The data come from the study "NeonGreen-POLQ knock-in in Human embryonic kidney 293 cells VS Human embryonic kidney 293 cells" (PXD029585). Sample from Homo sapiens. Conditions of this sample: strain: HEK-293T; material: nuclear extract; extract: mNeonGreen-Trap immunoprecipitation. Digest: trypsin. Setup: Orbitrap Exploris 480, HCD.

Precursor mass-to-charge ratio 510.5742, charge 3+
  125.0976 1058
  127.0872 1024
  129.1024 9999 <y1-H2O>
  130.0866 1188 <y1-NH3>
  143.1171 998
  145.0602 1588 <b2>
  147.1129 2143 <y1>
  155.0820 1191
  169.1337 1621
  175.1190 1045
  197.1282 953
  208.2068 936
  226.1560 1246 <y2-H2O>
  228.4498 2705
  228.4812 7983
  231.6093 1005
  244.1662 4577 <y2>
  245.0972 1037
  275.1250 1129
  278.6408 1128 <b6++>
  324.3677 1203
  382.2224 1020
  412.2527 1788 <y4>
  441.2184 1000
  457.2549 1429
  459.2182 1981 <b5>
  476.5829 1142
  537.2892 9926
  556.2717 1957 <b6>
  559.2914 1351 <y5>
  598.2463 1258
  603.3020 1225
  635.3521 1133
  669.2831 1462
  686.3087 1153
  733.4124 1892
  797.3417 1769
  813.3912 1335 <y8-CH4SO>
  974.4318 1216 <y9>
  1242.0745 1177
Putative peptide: GSEKGPPNGM[+15.9949]M[+15.9949]PAPK
Assignment confidence: 99%
Runners-up: nothing close
PTMs: oxidation on M10 and oxidation on M11 | Elemental formula: C63H104N18O22S2 | Mass error: -0.4 ppm | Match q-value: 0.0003 | From protein: E3 SUMO-protein ligase CBX4 (CBX4, O00257) | Residues: 224-238 | Residues whose order the peaks leave open: G1-S2, E3-G5, P7-M10, P12-A13